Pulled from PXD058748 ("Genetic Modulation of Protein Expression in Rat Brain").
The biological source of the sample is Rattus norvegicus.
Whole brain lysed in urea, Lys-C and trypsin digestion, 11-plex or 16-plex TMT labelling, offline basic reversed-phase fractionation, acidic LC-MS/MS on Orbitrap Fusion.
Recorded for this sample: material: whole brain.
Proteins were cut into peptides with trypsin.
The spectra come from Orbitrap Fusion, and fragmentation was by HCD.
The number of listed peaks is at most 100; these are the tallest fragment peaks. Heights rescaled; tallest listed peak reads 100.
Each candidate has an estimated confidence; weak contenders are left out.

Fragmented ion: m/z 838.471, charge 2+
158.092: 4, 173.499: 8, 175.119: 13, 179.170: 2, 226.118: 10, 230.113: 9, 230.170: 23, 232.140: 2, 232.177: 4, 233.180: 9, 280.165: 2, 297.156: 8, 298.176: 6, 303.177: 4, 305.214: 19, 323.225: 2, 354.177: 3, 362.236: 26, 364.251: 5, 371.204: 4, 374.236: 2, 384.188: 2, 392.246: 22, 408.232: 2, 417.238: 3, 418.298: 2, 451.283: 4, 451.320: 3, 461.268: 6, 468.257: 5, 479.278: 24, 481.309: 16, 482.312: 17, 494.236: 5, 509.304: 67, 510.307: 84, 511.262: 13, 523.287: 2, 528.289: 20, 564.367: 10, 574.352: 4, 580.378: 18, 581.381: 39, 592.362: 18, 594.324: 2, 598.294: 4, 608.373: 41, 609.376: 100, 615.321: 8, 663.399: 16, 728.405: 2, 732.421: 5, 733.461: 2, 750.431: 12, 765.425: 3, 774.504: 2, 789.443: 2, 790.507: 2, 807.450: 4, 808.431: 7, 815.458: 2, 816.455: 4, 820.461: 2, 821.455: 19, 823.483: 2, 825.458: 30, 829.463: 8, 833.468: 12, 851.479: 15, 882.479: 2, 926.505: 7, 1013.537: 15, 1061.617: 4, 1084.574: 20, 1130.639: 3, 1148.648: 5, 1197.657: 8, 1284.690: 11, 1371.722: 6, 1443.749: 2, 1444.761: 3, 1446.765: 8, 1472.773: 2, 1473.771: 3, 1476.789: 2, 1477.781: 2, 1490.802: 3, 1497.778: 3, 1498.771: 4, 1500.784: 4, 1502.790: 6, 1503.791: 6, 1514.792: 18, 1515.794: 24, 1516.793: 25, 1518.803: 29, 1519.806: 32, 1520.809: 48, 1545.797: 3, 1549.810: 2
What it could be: {"(tmtpro)-SSIASTPLSPQAGR": 0.99}
Calculated mass: 1674.9225 Da
Explained intensity: 34%
Cleavages seen: 12 of 13
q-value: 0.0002
Organism: Rattus norvegicus
Measured neutral mass: 1674.927 Da
Residues the ladder does not order: P10-Q11
Fragment annotation: 175.119 y1 +R, 232.140 y2 +G, 303.177 y3 +A, 528.289 y5 +PQ, 615.321 y6 +S, 728.405 y7 +L, 825.458 y8 +P, 926.505 y9 +T, 1013.537 y10 +S, 1084.574 y11 +A, 1197.657 y12 +I, 1284.690 y13 +S, 392.246 b1 +(tmtpro)-S, 479.278 b2 +S, 592.362 b3 +I, 663.399 b4 +A, 750.431 b5 +S, 851.479 b6 +T, 1061.617 b8 +PL, 1148.648 b9 +S, 158.092 y1-NH3, 511.262 y5-NH3, 598.294 y6-NH3, 807.450 y8-H2O, 808.431 y8-NH3, 461.268 b2-H2O, 574.352 b3-H2O, 732.421 b5-H2O, 833.468 b6-H2O, 1130.639 b9-H2O, 364.251 a1, 451.283 a2, 564.367 a3, 823.483 a6, 829.463 precursor-H2O++, 280.165 PLS-H2O internal, 297.156 PQA internal, 298.176 PLS internal, 354.177 PQAG internal, 384.188 SPQA internal, 523.287 PLSPQ internal, 594.324 PLSPQA internal, 305.214 intact tag